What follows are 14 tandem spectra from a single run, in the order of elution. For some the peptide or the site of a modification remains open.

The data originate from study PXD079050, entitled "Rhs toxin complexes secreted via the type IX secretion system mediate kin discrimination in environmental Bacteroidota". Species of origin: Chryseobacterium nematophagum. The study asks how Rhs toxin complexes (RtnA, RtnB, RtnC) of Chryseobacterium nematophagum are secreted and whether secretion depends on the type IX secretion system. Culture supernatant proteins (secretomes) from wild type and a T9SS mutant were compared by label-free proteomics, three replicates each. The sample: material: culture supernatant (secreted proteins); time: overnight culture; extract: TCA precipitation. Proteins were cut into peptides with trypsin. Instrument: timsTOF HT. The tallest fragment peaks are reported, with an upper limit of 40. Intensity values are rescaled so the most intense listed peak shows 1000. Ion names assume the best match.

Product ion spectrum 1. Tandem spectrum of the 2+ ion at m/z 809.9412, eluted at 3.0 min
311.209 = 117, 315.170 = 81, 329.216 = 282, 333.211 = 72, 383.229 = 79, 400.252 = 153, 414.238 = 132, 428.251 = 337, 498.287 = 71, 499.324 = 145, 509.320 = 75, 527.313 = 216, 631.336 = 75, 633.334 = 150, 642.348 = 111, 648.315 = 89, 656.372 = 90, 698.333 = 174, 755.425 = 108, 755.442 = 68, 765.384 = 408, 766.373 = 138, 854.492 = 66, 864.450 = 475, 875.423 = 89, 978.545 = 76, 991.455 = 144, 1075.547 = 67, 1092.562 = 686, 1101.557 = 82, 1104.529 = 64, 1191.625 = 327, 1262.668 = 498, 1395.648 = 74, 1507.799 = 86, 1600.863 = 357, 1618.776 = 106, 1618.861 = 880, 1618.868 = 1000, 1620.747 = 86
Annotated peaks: [(333.211, "y3 +SVK"), (765.384, "y7"), (864.450, "y8 +V"), (1092.562, "y10 +DI"), (1191.625, "y11 +V"), (1262.668, "y12 +A"), (428.251, "b5"), (527.313, "b6 +V"), (642.348, "b7 +D"), (755.425, "b8 +I"), (854.492, "b9 +V"), (1075.547, "y10-NH3"), (499.324, "a6"), (1618.868, "parent")]
ID: LSGVAVDIVMDSVSVK
Estimated confidence: highly likely
Elemental formula: C70H123N17O24S | Share of listed intensity explained: 54% | Bonds covered: 7 of 15 | Protein's organism: Chryseobacterium nematophagum

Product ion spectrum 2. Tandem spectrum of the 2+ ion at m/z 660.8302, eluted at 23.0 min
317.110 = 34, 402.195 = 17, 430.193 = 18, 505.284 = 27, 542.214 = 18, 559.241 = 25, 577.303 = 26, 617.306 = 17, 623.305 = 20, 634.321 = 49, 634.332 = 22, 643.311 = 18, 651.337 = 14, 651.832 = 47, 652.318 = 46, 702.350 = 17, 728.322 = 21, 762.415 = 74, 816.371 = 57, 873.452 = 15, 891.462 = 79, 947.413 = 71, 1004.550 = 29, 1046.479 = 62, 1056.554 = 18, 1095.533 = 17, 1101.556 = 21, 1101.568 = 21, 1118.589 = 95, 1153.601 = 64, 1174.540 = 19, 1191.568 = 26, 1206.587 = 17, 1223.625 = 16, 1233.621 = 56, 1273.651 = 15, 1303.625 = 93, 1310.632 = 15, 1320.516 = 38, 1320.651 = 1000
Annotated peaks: [(505.284, "y4"), (634.321, "y5 +E"), (762.415, "y6 +K"), (891.462, "y7 +E"), (1004.550, "y8 +L"), (1118.589, "y9 +N"), (1233.621, "y10 +D"), (617.306, "y10++"), (317.110, "b3 +SDN"), (430.193, "b4 +L"), (559.241, "b5 +E"), (816.371, "b7 +KE"), (947.413, "b8 +M"), (1046.479, "b9 +V"), (1174.540, "b10 +Q"), (873.452, "y7-H2O"), (1101.556, "y9-NH3"), (542.214, "b5-NH3"), (402.195, "a4"), (652.318, "parent-NH3++"), (1320.651, "parent")]
ID: SDNLEKEMVQK
Estimated confidence: almost certain
Elemental formula: C54H93N15O21S | Share of listed intensity explained: 78% | Bonds covered: 10 of 10

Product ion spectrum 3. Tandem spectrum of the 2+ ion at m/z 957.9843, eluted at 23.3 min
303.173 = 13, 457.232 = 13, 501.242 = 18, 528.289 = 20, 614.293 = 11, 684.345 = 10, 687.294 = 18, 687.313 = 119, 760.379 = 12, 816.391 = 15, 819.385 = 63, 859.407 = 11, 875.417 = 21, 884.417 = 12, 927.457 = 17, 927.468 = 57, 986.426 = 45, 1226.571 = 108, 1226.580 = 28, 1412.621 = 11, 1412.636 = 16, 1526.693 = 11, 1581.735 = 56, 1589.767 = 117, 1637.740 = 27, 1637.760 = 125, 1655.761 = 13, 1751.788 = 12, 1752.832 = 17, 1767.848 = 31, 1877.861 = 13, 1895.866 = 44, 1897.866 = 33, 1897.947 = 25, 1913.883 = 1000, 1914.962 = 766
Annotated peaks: [(760.379, "y6"), (875.417, "y7 +D"), (684.345, "b6"), (1655.761, "b14"), (1637.760, "b14-H2O"), (819.385, "b14-H2O++"), (1914.962, "parent")]
ID: AEKFHADIKDQEDQIK
Estimated confidence: highly likely
Elemental formula: C83H131N23O29 | Share of listed intensity explained: 35% | Bonds covered: 4 of 15 | Protein's organism: Chryseobacterium nematophagum

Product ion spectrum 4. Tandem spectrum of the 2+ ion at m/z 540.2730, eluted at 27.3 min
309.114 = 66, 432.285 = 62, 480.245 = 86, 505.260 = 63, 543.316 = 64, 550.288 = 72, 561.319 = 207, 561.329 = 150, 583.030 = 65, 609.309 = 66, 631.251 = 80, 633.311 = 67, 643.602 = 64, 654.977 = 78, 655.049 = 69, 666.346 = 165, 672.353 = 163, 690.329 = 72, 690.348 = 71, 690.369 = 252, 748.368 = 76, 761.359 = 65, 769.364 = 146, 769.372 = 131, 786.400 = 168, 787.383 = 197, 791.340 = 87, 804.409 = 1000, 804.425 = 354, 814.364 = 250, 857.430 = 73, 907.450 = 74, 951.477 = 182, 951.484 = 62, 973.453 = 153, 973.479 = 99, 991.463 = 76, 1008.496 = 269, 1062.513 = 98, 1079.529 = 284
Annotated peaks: [(432.285, "y4"), (561.329, "y5 +E"), (690.369, "y6 +E"), (804.409, "y7 +N"), (951.477, "y8 +F"), (1008.496, "y9 +G"), (761.359, "b7"), (543.316, "y5-H2O"), (672.353, "y6-H2O"), (786.400, "y7-H2O"), (787.383, "y7-NH3"), (991.463, "y9-NH3"), (814.364, "b8-H2O")]
ID: AGFNEELATK
Estimated confidence: almost certain
Elemental formula: C47H74N12O17 | Share of listed intensity explained: 50% | Bonds covered: 7 of 9 | Protein's organism: Chryseobacterium nematophagum

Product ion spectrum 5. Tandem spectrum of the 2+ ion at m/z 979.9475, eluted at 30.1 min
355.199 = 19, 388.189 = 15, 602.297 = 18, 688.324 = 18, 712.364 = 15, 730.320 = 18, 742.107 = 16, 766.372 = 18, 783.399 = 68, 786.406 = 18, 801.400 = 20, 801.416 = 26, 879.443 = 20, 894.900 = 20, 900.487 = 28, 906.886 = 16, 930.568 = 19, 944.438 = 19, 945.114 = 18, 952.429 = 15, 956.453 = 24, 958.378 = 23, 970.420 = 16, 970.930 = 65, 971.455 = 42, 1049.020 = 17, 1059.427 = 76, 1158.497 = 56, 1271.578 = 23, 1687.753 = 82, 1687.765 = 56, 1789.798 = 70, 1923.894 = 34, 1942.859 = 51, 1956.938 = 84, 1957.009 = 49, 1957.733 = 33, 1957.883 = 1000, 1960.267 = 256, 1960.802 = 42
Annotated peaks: [(958.378, "y9"), (1059.427, "y10 +T"), (1158.497, "y11 +V"), (1271.578, "y12 +I"), (1687.753, "y18"), (894.900, "y19++ +T"), (944.438, "y20++ +V"), (688.324, "b9"), (801.416, "b10 +I"), (900.487, "b11 +V"), (355.199, "b4-H2O"), (783.399, "b10-H2O"), (971.455, "parent-NH3++")]
ID: AVTTGGGGSIVTM[Oxidation]C[Carbamidomethyl]MGSGATK
Estimated confidence: about even
Lower-ranked matches: AVTTGGGGSIVTMC[Carbamidomethyl]M[Oxidation]GSGATK [about even]
Protein's organism: Chryseobacterium nematophagum

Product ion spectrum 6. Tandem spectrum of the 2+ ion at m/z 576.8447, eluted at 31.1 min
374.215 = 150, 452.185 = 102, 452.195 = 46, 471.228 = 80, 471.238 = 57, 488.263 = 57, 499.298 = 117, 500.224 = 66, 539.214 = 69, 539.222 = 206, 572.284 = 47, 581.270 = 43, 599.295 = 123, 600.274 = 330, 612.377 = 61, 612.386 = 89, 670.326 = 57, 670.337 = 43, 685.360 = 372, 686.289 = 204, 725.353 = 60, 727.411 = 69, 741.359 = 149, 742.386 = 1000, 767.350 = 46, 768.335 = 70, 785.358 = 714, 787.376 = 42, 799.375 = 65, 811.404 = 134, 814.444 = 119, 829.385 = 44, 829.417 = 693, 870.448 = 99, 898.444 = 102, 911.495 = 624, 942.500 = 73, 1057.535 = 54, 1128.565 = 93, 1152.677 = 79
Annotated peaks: [(499.298, "y4"), (612.386, "y5 +I"), (727.411, "y6 +D"), (814.444, "y7 +S"), (911.495, "y8 +P"), (1152.677, "parent")]
ID: LKPSDIPNLR
Estimated confidence: almost certain
Elemental formula: C51H89N15O15 | Share of listed intensity explained: 16% | Bonds covered: 5 of 9

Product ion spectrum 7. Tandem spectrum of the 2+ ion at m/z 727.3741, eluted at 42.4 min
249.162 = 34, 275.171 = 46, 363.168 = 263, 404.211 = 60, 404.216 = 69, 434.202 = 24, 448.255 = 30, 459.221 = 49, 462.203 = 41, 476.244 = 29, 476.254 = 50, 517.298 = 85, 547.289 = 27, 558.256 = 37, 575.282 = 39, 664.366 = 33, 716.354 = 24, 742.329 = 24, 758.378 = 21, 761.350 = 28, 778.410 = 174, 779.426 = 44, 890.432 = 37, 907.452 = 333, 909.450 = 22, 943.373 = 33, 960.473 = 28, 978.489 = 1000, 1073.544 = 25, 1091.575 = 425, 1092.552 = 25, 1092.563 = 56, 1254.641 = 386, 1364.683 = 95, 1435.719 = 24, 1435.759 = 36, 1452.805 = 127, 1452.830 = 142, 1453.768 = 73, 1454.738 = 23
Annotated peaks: [(275.171, "y3 +GAK"), (404.216, "y4 +E"), (517.298, "y5 +L"), (664.366, "y6 +F"), (778.410, "y7 +N"), (907.452, "y8 +E"), (978.489, "y9 +A"), (1091.575, "y10 +I"), (1254.641, "y11 +Y"), (363.168, "b3 +AQY"), (476.254, "b4 +I"), (547.289, "b5 +A"), (890.432, "y8-NH3"), (960.473, "y9-H2O"), (1364.683, "y12-H2O"), (459.221, "b4-NH3"), (448.255, "a4")]
ID: AQYIAENFLEGAK
Estimated confidence: almost certain
Elemental formula: C66H100N16O21 | Share of listed intensity explained: 76% | Bonds covered: 9 of 12 | Protein's organism: Chryseobacterium nematophagum

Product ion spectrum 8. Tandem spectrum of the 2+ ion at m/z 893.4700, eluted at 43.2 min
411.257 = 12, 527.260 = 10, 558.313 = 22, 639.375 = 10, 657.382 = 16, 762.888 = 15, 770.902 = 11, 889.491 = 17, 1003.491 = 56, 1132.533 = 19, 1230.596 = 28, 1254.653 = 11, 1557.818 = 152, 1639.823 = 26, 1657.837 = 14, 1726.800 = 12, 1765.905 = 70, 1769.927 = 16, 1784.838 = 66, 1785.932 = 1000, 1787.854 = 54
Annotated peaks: [(1557.818, "y13"), (889.491, "b7"), (1254.653, "b10 +HVE"), (1639.823, "b14"), (770.902, "y13-NH3++"), (1785.932, "parent")]
ID: IDFRPFIHVEGVDNK
Estimated confidence: highly likely
Elemental formula: C82H124N22O23 | Share of listed intensity explained: 74% | Bonds covered: 4 of 14 | Protein's organism: Chryseobacterium nematophagum

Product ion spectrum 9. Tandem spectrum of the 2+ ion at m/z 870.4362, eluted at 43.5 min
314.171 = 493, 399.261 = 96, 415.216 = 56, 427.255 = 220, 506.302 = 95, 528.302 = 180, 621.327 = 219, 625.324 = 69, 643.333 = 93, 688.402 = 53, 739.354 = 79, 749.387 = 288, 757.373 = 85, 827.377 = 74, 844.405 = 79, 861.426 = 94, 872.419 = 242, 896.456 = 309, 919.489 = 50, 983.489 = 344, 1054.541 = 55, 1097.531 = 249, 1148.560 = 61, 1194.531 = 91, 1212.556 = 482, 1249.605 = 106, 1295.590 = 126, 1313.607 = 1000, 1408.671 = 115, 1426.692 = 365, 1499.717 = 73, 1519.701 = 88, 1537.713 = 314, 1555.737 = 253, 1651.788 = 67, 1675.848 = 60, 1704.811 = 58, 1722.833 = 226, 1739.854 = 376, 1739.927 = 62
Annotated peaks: [(506.302, "y4"), (621.327, "y5 +D"), (749.387, "y6 +Q"), (896.456, "y7 +F"), (983.489, "y8 +S"), (1097.531, "y9 +N"), (1212.556, "y10 +D"), (1313.607, "y11 +T"), (1426.692, "y12 +I"), (1555.737, "y13 +E"), (314.171, "b3 +ALE"), (427.255, "b4 +I"), (528.302, "b5 +T"), (643.333, "b6 +D"), (757.373, "b7 +N"), (844.405, "b8 +S"), (919.489, "y8-CH4SO"), (1148.560, "y10-CH4SO"), (1249.605, "y11-CH4SO"), (1295.590, "y11-H2O"), (1408.671, "y12-H2O"), (1537.713, "y13-H2O"), (1651.788, "y14-NH3"), (625.324, "b6-H2O"), (827.377, "b8-NH3"), (399.261, "a4"), (861.426, "parent-H2O++"), (1739.854, "parent")]
ID: ALEITDNSFQDM[Oxidation]VLK
Estimated confidence: almost certain
Elemental formula: C75H122N18O27S | Share of listed intensity explained: 85% | Bonds covered: 10 of 14 | Protein's organism: Chryseobacterium nematophagum

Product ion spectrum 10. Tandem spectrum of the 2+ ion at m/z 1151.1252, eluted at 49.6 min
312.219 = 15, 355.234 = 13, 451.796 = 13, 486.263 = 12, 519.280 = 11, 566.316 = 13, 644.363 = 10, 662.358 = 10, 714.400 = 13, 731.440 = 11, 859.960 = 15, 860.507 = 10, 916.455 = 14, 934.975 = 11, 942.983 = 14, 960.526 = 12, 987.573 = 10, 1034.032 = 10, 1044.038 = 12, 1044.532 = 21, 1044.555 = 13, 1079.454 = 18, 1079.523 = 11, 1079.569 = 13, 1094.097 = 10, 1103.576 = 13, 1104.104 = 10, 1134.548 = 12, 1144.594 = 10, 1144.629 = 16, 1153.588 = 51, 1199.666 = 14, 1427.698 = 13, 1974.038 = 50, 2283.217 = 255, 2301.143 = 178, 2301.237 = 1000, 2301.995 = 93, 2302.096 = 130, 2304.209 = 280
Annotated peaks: [(860.507, "y8"), (1199.666, "y11 +PNQ"), (859.960, "y15++"), (355.234, "b3 +QLI"), (566.316, "b5-NH3"), (2301.237, "parent")]
ID: QLIEVFKEDPNQEISLASLK
Estimated confidence: about even

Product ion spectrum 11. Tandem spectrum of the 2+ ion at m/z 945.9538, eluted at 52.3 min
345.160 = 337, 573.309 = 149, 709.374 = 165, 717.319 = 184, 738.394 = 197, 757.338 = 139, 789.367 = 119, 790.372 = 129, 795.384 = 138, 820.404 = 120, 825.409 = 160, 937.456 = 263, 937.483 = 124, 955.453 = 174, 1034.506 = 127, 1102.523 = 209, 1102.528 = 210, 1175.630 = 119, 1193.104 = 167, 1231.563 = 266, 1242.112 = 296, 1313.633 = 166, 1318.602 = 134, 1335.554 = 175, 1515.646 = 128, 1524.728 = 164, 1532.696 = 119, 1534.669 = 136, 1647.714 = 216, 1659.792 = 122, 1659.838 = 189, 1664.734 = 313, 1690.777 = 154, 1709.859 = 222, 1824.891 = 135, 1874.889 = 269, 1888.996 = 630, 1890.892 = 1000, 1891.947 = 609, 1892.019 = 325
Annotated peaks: [(955.453, "y8"), (1102.523, "y9 +F"), (1231.563, "y10 +E"), (1318.602, "y11 +S"), (1664.734, "y14 +MTN"), (573.309, "b5"), (789.367, "b7 +SE"), (1647.714, "y14-NH3"), (937.456, "parent-NH3++"), (1890.892, "parent")]
ID: LLMTNSEFMNYLASEK
Estimated confidence: highly likely
Elemental formula: C83H131N19O27S2 | Share of listed intensity explained: 32% | Bonds covered: 5 of 15

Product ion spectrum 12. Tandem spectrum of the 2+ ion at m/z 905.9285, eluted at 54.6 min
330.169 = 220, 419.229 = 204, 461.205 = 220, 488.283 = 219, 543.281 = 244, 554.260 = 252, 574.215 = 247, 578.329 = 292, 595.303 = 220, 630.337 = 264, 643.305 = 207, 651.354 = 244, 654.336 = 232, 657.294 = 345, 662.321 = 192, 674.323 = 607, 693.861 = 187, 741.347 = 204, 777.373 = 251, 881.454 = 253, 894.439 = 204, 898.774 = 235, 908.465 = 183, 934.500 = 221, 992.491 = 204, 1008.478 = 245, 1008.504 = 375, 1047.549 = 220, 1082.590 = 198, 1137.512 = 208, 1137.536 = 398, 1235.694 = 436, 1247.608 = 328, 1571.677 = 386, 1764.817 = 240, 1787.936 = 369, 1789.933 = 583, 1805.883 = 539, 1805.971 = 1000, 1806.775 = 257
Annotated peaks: [(651.354, "y5"), (1008.478, "y8 +PME"), (1137.536, "y9 +E"), (741.347, "y12++ +MNV"), (330.169, "b3 +TDL"), (461.205, "b4 +M"), (674.323, "b6 +NV"), (657.294, "b6-NH3")]
ID: TDLMNVEPMEFIM[Oxidation]PK
Estimated confidence: highly likely
Elemental formula: C79H127N17O25S3 | Share of listed intensity explained: 21% | Bonds covered: 5 of 14 | Protein's organism: Chryseobacterium nematophagum

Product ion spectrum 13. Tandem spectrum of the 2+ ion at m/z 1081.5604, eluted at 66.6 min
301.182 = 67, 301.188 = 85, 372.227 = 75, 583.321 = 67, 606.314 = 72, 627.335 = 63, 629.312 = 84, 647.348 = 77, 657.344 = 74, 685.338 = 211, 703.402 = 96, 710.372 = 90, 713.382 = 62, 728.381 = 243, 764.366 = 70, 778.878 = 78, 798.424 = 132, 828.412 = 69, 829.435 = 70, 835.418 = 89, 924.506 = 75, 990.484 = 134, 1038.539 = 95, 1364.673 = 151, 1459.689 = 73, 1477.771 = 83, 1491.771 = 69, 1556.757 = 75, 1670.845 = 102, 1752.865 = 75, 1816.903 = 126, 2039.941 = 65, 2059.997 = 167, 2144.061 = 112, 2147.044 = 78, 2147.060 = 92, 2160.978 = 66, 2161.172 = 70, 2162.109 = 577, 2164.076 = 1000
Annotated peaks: [(301.188, "y3 +PGK"), (372.227, "y4 +A"), (647.348, "y6 +QF"), (990.484, "y9 +DLD"), (1364.673, "y12 +NFL"), (1477.771, "y13 +I"), (685.338, "b6"), (798.424, "b7 +I"), (657.344, "a6"), (2162.109, "parent")]
ID: ILEDDVINFLDLDQFAPGK
Estimated confidence: highly likely
Elemental formula: C99H152N22O32 | Share of listed intensity explained: 31% | Bonds covered: 6 of 18 | Protein's organism: Chryseobacterium nematophagum

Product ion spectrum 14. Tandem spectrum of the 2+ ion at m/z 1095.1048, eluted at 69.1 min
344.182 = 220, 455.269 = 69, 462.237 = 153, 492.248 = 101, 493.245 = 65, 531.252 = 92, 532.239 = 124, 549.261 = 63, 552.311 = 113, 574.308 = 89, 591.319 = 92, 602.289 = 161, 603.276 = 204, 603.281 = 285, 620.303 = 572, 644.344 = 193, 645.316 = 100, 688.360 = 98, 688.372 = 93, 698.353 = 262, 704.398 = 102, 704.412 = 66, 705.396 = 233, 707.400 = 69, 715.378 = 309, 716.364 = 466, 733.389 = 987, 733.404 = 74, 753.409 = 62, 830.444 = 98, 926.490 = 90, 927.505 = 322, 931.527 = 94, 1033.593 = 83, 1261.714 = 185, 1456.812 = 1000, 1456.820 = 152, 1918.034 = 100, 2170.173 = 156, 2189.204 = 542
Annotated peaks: [(492.248, "y4"), (591.319, "y5 +V"), (704.398, "y6 +L"), (931.527, "y8 +QV"), (1456.812, "y13"), (1918.034, "y17"), (549.261, "b5"), (620.303, "b6 +A"), (733.389, "b7 +L"), (830.444, "b8 +P"), (531.252, "b5-H2O"), (532.239, "b5-NH3"), (602.289, "b6-H2O"), (603.276, "b6-NH3"), (715.378, "b7-H2O"), (716.364, "b7-NH3"), (926.490, "b9-NH3"), (705.396, "a7"), (462.237, "internal LYNA")]
ID: ASLYNALPLESVQVLVDVMK
Estimated confidence: highly likely
Elemental formula: C99H165N23O30S | Share of listed intensity explained: 60% | Bonds covered: 9 of 19 | Protein's organism: Chryseobacterium nematophagum